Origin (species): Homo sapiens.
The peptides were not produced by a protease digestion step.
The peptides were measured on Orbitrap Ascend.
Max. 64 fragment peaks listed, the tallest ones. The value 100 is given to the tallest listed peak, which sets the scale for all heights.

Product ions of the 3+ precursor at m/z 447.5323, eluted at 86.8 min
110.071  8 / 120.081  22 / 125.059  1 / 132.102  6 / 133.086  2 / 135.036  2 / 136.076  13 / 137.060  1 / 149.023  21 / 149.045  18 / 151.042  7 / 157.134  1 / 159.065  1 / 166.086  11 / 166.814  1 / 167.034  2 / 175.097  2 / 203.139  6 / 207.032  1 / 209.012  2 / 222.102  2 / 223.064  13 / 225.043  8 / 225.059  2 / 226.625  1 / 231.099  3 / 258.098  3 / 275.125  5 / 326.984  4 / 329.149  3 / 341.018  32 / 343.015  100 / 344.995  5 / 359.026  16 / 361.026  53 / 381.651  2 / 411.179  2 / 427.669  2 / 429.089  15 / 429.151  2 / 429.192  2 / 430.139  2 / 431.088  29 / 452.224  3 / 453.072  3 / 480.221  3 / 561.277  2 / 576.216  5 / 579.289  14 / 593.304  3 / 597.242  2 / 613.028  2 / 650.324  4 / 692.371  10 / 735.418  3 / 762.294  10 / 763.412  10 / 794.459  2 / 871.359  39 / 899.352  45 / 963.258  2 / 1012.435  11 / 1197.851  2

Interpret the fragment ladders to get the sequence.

For precursor m/z 447.5323 and charge 3+: neutral mass 1339.575 Da.

y ladder from the C-terminus, baseline water + proton = 19.018:
y1 166.086: +147.068 = F
y2 329.149: +163.063 = Y
y4 579.289: +250.140 = a gap (could be H + L/I, in either order)
Difference between MH+ and the last y ion: 761.29 = a gap, left open

b series, read from the N-terminus, starting from a proton (1.007):
b2 275.125: +274.118 = a gap consistent with H + H
b(n) 576.216: +301.091 = a gap (could be D + W, in either order)
b(n) 762.294: +186.078 = W
b(n) 899.352: +137.058 = H
b(n) 1012.435: +113.083 = L/I
Difference between MH+ less water and the last b ion: 310.14 = a gap (could be F + Y, in either order)

These singly charged ions give only part of the sequence: [274.118][301.091]WHLYF. Any L could be I.

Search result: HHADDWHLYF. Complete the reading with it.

HH weighs 274.118, for the gap of 274.118.
ADD weighs 301.091, for the gap of 301.091.
Calculated mass 1339.573 Da; observed 1339.575 Da.

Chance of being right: 0.99
Assignments: 899.352: b7, 871.359: a7, 120.081: imm. F, 579.289: y4, 136.076: imm. Y, 1012.435: b8, 166.086: y1, 762.294: b6, 110.071: imm. H, 275.125: b2, 576.216: b5, 231.099: b4^2, 329.149: y2, 381.651: b6^2